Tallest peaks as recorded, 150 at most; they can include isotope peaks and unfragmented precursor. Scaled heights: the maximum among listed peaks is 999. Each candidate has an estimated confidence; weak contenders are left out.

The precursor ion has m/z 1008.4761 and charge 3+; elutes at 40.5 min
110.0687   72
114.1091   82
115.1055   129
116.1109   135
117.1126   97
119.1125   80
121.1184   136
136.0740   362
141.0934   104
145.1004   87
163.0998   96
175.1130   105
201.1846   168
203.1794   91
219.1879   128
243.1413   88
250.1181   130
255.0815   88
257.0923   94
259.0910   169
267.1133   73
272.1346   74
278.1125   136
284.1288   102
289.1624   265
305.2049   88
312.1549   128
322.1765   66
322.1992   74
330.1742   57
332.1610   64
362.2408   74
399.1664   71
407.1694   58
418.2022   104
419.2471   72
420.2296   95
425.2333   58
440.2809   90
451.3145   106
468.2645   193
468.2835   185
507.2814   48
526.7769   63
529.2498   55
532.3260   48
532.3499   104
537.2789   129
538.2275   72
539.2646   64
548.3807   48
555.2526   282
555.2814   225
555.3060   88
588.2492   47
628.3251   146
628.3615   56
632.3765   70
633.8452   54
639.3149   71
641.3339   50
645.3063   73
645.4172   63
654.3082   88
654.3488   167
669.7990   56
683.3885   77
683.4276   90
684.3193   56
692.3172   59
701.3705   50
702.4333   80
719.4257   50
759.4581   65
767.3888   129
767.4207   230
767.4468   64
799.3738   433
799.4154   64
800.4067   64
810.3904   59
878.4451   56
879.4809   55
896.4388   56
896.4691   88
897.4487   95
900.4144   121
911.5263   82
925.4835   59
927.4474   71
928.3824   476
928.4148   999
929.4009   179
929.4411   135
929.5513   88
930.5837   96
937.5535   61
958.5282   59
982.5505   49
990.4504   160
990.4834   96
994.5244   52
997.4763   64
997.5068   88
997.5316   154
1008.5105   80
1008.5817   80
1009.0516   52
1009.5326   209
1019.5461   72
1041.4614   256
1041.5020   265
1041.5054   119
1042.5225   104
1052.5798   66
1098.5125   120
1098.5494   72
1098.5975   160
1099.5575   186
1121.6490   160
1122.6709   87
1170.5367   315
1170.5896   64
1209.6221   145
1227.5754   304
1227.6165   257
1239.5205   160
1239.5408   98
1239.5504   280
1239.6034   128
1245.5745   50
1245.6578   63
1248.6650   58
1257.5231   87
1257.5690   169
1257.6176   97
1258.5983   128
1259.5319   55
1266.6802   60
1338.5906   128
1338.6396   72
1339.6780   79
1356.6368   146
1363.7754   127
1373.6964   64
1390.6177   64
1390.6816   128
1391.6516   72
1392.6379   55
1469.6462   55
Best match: [+304.2054]-YSEDEIESVYNYETTELVHENR
ID confidence: confident, 99%
Mods: an iTRAQ 8-plex tag on the N-terminus; Theoretical neutral mass: 3022.3987 Da; Mass error: +2.6 ppm; Matched intensity: 33%; Cleavages seen: 17 of 21; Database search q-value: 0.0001; Organism: Arachis hypogaea; Precursor neutral mass: 3022.406 Da; Order not fixed by the main ion series: E3-D4, Y10-N11, L17-V18, N21-R22
Fragment assignments: 289.1624 y2; 418.2022 y3; 555.2526 y4; 767.4207 y6; 896.4691 y7; 997.5068 y8; 1098.5494 y9; 1227.6165 y10; 1390.6816 y11; 927.4474 y15++; 468.2835 b1; 555.3060 b2; 799.3738 b4; 928.4148 b5; 1041.5054 b6; 1170.5367 b7; 1257.5690 b8; 1356.6368 b9; 272.1346 y2-NH3; 538.2275 y4-NH3; 878.4451 y7-H2O; 1239.5504 b8-H2O; 1338.6396 b9-H2O; 440.2809 a1; 110.0687 H immonium; 136.0740 Y immonium; 114.1091 reporter; 115.1055 reporter; 116.1109 reporter; 117.1126 reporter; 119.1125 reporter; 121.1184 reporter

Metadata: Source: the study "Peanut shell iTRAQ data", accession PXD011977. This one is from Arachis hypogaea. Sample conditions: run type: fraction series; material: shell; extract: high-pH reversed-phase peptide fraction; itraq channels: mixed treatment conditions. Peptides were produced with trypsin as the protease. The peptides were measured on TripleTOF 5600.